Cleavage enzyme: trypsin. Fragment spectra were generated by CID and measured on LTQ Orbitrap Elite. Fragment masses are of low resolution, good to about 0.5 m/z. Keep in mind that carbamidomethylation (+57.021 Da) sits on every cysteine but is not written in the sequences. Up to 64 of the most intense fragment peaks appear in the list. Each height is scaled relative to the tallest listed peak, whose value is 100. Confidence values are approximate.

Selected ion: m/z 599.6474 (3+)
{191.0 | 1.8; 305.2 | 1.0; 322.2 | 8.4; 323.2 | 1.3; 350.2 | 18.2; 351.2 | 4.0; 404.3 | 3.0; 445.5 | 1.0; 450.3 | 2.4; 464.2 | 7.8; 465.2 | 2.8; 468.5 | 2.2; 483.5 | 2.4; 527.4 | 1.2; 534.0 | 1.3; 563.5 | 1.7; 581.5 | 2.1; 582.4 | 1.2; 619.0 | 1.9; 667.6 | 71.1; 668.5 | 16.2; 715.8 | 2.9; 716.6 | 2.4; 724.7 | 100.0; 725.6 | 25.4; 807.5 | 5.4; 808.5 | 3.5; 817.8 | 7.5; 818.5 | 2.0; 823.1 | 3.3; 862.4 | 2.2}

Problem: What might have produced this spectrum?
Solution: YWNPK(+42.01)MKPFIFGAR (prob. 98%)

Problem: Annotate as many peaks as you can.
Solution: 322.2 -> a2 | 350.2 -> b2 | 351.2 -> b2 13C | 404.3 -> y7^2 | 450.3 -> y4 | 464.2 -> b3 | 465.2 -> b3 13C | 468.5 -> y8^2 | 483.5 -> y12^3 | 667.6 -> y11^2 | 724.7 -> y12^2 | 807.5 -> y7 | 808.5 -> y7 13C | 862.4 -> b6